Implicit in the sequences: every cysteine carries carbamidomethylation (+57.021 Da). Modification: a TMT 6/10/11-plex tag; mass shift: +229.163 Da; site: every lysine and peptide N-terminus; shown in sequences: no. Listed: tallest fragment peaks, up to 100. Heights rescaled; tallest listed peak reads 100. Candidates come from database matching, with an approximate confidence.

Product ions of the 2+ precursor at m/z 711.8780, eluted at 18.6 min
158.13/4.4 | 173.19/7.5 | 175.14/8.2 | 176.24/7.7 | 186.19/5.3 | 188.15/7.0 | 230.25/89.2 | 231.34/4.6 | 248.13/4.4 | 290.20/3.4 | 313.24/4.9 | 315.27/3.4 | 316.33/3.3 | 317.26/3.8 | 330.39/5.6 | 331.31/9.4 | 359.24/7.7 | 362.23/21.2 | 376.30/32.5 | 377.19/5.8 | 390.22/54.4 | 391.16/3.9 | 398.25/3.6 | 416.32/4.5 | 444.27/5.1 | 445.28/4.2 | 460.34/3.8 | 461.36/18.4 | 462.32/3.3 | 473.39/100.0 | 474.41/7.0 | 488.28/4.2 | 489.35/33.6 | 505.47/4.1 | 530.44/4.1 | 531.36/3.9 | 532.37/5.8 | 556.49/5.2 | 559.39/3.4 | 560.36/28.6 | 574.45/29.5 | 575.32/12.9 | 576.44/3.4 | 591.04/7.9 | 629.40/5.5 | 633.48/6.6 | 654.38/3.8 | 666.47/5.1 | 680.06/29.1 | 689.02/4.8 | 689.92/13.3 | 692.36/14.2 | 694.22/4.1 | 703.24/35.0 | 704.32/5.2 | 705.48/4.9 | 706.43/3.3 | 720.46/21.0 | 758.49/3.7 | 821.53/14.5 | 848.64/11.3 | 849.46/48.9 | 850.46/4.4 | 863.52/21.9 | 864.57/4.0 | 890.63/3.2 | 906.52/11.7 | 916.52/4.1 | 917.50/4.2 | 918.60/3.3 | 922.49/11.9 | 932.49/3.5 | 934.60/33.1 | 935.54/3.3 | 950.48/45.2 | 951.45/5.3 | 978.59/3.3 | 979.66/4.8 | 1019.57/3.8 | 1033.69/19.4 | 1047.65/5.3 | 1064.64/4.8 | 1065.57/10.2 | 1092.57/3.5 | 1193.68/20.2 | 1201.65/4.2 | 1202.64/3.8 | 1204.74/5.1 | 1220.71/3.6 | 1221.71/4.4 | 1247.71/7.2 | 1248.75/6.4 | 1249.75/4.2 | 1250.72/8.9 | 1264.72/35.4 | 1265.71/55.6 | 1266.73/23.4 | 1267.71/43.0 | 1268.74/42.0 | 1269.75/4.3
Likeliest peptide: CVACETPK
Probability: 99%
Molecular formula: C54[13C]8H105N13[15N]2O18S2
Calculated mass: 1421.7413 Da
Precursor error: +0.1 ppm
Share of listed intensity explained: 48%
Bonds covered: 7 of 7
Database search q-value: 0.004
Protein match: Nuclear pore complex protein Nup153 (NUP153, P49790)
Assigned peaks: 362.23 [a1]; 376.30 [y1]; 377.19 [y1 isotope]; 390.22 [b1]; 391.16 [b1 isotope]; 461.36 [a2]; 473.39 [y2]; 474.41 [y2 isotope]; 489.35 [b2]; 532.37 [a3]; 556.49 [y3-H2O]; 560.36 [b3]; 574.45 [y3]; 575.32 [y3 isotope]; 703.24 [p-H2O^2+]; 720.46 [b4]; 849.46 [b5]; 850.46 [b5 isotope]; 863.52 [y5]; 864.57 [y5 isotope]; 916.52 [y6-H2O]; 917.50 [y6-NH3]; 922.49 [a6]; 932.49 [b6-H2O]; 934.60 [y6]; 935.54 [y6 isotope]; 950.48 [b6]; 951.45 [b6 isotope]; 1019.57 [a7]; 1033.69 [y7]; 1047.65 [b7]

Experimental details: Sample: Homo sapiens. The digest was prepared with trypsin. The measurements used Orbitrap Fusion as the mass spectrometer and HCD for fragmentation. Fragments were measured at unit resolution, so match them within 0.5 m/z.